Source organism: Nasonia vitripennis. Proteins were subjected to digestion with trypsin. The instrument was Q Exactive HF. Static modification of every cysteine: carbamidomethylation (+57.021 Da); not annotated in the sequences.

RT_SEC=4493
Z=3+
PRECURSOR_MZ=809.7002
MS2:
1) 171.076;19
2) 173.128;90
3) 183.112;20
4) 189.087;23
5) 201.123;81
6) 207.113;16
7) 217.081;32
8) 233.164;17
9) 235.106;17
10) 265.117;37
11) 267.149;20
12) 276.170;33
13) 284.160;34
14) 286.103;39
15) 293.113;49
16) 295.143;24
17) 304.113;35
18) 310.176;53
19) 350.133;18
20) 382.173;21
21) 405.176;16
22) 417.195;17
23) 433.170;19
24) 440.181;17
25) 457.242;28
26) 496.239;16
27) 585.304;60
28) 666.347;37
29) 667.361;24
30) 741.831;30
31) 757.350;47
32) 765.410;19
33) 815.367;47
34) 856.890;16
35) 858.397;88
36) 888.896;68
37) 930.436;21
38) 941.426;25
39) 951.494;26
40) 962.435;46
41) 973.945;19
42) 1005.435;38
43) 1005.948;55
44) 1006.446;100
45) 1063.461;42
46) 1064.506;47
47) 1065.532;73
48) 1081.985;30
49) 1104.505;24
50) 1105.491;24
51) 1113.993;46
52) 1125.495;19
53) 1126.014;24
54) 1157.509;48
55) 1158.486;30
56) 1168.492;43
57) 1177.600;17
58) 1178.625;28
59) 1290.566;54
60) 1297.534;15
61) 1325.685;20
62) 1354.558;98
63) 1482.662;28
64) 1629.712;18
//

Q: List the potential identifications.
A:
* LSTDSFFFKGEYM[Oxidation]TGDQFYK [high, 99%]

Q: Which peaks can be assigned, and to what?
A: 171.08 is int. ST-H2O | 173.13 is a2 | 183.11 is b2-H2O | 189.09 is int. ST | 201.12 is b2 | 207.11 is int. SF-CO | 217.08 is int. TD | 235.11 is int. SF | 267.15 is int. FF-CO | 276.17 is int. FK | 284.16 is b3-H2O | 286.10 is int. STD-H2O | 295.14 is int. FF | 304.11 is int. STD | 310.18 is y2 | 350.13 is int. DSF | 382.17 is int. SFF | 417.20 is b4 | 457.24 is y3 | 585.30 is y4 | 741.83 is y12++ | 757.35 is y6 | 815.37 is y13++ | 858.40 is y7 | 888.90 is y14++ | 930.44 is y15-CH4SO++ | 962.44 is y15++ | 973.95 is y16-CH4SO++ | 1005.44 is y8 | 1005.95 is y16++ | 1006.45 is y16++ M+1 | 1063.46 is y17++ | 1081.99 is y18-CH4SO++ | 1113.99 is y18++ | 1125.50 is y19-CH4SO++ | 1157.51 is y19++ | 1168.49 is y9 | 1290.57 is y11-CH4SO | 1297.53 is y10 | 1354.56 is y11 | 1482.66 is y12 | 1629.71 is y13
Another precursor seems to contribute: EYFINNAVAVDSFK (2+, m/z 808.90): 293.11 is b2 | 440.18 is b3 | 496.24 is y4 | 666.35 is y6 | 765.41 is y7